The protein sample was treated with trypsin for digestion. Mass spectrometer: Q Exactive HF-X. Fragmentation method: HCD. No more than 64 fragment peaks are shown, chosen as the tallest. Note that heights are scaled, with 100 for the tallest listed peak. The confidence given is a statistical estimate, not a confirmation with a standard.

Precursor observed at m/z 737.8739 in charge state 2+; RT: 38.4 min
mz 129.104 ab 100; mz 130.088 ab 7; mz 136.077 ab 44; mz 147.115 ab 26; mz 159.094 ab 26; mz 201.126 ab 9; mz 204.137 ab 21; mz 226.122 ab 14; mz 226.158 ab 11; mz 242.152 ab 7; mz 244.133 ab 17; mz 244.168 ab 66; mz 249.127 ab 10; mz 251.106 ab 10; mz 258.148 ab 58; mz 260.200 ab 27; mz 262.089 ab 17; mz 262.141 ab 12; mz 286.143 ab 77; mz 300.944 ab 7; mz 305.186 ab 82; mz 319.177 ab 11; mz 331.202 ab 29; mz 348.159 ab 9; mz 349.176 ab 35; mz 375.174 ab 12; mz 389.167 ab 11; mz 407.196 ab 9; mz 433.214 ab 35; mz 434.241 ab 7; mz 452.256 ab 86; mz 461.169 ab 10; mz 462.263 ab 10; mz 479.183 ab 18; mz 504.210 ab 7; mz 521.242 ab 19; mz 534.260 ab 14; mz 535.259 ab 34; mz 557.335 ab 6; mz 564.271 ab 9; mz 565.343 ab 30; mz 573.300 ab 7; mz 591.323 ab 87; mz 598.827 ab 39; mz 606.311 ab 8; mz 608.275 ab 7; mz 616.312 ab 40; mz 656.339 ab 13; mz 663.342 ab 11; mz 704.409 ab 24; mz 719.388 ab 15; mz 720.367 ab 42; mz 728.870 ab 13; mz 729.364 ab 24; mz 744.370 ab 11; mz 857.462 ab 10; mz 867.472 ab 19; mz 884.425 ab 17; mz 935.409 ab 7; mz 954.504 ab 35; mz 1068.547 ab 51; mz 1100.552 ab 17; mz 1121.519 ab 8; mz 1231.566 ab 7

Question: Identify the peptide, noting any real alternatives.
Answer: YDKNSYLPYSPK
Assignment confidence: secure, 99%

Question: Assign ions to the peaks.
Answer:
129.104,y(1)-H2O
130.088,y(1)-NH3
136.077,immonium Y
147.115,y(1)
226.158,y(2)-H2O
244.168,y(2)
251.106,a(2)
331.202,y(3)
348.159,int. PYS
407.196,b(3)
434.241,y(7)++
504.210,b(4)-NH3
521.242,b(4)
591.323,y(5)
598.827,y(10)++
608.275,b(5)
656.339,y(11)++
704.409,y(6)
728.870,precursor-H2O++
729.364,precursor-NH3++
867.472,y(7)
884.425,b(7)
954.504,y(8)
1068.547,y(9)
1231.566,b(10)
Likely also present: M[+15.9949]NLNELQPAEGSR [z=2] - b(2) 262.089, y(3) 319.177, b(3) 375.174, y(6) 616.312, y(7) 744.370, y(8) 857.462, y(10) 1100.552